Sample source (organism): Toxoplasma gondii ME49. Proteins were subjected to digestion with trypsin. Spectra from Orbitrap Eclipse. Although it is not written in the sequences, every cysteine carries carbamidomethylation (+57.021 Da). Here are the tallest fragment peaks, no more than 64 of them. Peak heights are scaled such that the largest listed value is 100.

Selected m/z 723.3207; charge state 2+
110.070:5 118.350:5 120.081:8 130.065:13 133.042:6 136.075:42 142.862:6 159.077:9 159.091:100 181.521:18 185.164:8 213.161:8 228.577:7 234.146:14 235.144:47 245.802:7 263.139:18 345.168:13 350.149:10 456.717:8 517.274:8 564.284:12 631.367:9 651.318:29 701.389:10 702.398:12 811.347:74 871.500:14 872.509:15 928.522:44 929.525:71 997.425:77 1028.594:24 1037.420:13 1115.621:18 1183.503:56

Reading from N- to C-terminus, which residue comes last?
K, that is, lysine.

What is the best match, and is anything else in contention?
{"VYWWCSCGLSK": 0.99}

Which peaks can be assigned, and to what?
234.146 → y2
564.284 → y5
651.318 → y6
811.347 → y7
997.425 → y8
1183.503 → y9
263.139 → b2
235.144 → a2
350.149 → int. YW
136.075 → imm(Y)
159.091 → imm(W)

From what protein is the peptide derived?
Zinc finger CDGSH-type domain-containing protein (TGME49_254030, A0A125YQF2), residues 30 to 40.

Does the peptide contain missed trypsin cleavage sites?
None were missed.